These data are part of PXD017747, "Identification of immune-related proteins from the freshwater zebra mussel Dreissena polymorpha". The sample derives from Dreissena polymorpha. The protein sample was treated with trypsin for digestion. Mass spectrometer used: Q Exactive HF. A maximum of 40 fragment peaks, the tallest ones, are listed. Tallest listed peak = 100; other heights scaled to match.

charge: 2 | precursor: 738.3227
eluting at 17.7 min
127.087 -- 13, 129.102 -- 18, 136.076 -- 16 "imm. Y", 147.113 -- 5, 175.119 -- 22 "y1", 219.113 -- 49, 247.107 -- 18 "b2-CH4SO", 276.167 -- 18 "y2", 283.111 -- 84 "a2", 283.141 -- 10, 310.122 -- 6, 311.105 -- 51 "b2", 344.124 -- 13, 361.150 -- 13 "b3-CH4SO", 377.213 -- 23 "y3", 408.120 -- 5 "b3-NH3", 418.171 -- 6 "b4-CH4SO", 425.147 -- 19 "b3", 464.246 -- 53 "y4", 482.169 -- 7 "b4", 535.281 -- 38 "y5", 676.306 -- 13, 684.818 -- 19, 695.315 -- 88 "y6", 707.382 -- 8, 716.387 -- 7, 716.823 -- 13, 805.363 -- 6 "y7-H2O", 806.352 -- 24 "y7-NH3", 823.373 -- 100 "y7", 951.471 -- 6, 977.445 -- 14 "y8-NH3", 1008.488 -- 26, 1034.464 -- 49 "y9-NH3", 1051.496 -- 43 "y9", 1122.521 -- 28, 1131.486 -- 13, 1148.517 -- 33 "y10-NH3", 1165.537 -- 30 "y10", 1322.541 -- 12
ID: M[Oxidation]YNGK[Carbamyl]QC[Carbamidomethyl]ASTTR
Confidence in the match: 90%
Molecular formula: C57H94N20O22S2
Monoisotopic mass: 1474.6293 Da
Precursor mass error: +1.0 ppm
Intensity explained: 74%
Bond coverage: 10 of 11
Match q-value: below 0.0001
Taxon: Dreissena polymorpha
Residues whose order the peaks leave open: M1-Y2